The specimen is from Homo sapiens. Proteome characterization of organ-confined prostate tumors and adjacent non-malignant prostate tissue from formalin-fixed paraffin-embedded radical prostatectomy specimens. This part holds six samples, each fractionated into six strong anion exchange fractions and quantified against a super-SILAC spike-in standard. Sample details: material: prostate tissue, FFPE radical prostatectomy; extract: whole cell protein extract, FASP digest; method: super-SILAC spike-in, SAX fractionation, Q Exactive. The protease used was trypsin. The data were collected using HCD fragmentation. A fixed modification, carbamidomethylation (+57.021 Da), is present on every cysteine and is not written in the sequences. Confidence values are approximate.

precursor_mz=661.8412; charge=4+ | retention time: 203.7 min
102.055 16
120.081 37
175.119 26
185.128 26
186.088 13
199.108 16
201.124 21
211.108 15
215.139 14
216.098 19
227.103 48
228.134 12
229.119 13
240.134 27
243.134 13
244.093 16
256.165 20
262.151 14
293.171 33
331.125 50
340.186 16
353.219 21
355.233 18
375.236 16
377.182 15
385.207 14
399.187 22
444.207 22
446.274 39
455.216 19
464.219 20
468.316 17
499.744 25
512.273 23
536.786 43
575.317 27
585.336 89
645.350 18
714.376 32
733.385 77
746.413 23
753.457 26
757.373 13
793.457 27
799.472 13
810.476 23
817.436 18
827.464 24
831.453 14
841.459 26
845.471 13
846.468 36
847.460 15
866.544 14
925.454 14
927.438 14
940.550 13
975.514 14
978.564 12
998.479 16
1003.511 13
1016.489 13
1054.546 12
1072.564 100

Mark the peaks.
175.119 y1 +R | 262.151 y2 +S | 375.236 y3 +L | 446.274 y4 +A | 575.317 y5 +E | 733.385 y7 +AS | 846.468 y8 +I | 975.514 y9 +E | 1072.564 y10 +P | 536.786 y10(2+) | 399.187 b4 | 512.273 b5 +I | 757.373 b8 +SSA | 1016.489 b11 +STA | 1054.546 y10-H2O | 927.438 b10-H2O | 998.479 b11-H2O | 331.125 int. SQD | 340.186 int. IPE | 444.207 int. LSQD | 455.216 int. DIPE | 102.055 imm E

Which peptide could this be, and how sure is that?
SPDVISSASTALSQDIPEIASEALSR
Match confidence: 99%

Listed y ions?
y1, y2, y3, y4, y5, y7, y8, y9 and y10.